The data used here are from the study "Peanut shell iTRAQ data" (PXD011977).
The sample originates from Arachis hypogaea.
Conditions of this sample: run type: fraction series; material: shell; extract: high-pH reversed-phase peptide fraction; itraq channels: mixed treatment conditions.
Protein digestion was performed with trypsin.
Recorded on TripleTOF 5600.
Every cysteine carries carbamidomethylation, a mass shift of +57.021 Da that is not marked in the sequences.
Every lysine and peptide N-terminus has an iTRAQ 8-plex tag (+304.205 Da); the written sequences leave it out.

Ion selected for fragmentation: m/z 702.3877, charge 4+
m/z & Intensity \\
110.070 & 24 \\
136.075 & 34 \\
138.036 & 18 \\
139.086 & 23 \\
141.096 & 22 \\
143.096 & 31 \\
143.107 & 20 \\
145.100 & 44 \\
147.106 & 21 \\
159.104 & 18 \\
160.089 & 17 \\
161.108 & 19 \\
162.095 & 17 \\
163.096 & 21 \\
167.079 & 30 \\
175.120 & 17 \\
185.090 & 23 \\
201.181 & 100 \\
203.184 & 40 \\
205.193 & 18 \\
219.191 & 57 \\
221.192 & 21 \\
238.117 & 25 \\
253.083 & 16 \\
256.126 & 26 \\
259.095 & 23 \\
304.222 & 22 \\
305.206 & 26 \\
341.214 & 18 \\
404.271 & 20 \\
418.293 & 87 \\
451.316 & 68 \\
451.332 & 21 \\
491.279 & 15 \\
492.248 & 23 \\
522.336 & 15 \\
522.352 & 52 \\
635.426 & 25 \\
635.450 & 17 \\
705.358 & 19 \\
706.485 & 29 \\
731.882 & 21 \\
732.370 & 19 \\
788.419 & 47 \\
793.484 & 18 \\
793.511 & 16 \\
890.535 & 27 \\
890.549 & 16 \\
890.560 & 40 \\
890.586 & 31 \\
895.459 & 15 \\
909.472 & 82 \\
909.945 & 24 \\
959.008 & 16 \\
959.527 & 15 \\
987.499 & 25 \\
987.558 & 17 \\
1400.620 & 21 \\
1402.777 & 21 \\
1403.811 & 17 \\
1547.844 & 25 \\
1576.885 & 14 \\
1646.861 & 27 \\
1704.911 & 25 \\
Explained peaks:
* 136.075 = imm. Y
* 238.117 = internal-PSA-18
* 256.126 = internal-PSA
* 418.293 = b1
* 451.316 = y1
* 522.352 = y2
* 635.450 = y3
* 706.485 = y4
* 731.882 = b12(2+)
* 788.419 = b13(2+)
* 793.511 = y5
* 890.560 = y6
* 909.472 = b16(2+)
* 959.008 = b17(2+)
* 1646.861 = b14
Potential peptides: {"IGDDAYGRPVGGIAGNVPSALAK": 0.99}
Calculated monoisotopic mass: 2805.5599 Da; Precursor error: -13.6 ppm; Cleavages seen: 11 of 22; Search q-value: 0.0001; Precursor neutral mass: 2805.522 Da